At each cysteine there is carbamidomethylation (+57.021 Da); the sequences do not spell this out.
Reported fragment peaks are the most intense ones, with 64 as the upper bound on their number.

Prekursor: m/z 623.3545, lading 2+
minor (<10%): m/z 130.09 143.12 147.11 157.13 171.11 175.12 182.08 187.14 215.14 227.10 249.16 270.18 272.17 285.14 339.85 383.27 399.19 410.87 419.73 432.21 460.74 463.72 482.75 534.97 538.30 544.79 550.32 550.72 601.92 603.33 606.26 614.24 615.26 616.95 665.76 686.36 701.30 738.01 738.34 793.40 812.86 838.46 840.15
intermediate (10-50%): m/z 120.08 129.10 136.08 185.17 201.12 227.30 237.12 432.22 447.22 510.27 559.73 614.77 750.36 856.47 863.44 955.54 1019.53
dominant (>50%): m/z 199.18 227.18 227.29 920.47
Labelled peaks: 136.08 -> Imm-Y; 143.12 -> GL-28 internal; 171.11 -> GL internal; 182.08 -> y(1); 199.18 -> a(2); 227.18 -> b(2); 270.18 -> IVG internal; 383.27 -> b(4); 432.22 -> y(7)^2; 447.22 -> y(4); 460.74 -> y(8)^2; 510.27 -> y(9)^2; 603.33 -> y(5); 686.36 -> y(6)-64; 750.36 -> y(6); 856.47 -> y(8)-64; 863.44 -> y(7); 920.47 -> y(8); 955.54 -> y(9)-64; 1019.53 -> y(9)
Best match: LIVGLM(+15.99)RPPAY
ID confidence: 0.99
PTMs: oxidation on M6; Formula: C58H96N14O14S; Calculated monoisotopic mass: 1244.6951 Da; Error: -0.5 ppm; Cleavages seen: 7 of 10; Species: Homo sapiens; Order not fixed by the main ion series: P8-A10

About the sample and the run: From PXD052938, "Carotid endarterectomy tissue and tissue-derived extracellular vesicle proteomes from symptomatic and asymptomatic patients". Material from Homo sapiens was analysed. Carotid endarterectomy specimens from symptomatic and asymptomatic patients were dissected into the maximally diseased plaque zone and adjacent marginal zones. Extracellular vesicles were isolated from each region and profiled by label-free proteomics alongside a subset of intact tissues. The aim is to see how the plaque vesicle proteome differs by symptom status and tissue region. Tissue was pulverised and extracted in RIPA buffer. EVs were isolated by collagenase digestion, size exclusion chromatography and density gradient ultracentrifugation. Digestion used the PreOmics iST kit (Lys-C/trypsin). Label-free LC-MS/MS was run on an Orbitrap Exploris 480. The peptides result from digestion with trypsin. Fragmentation: HCD; instrument: Orbitrap Exploris 480.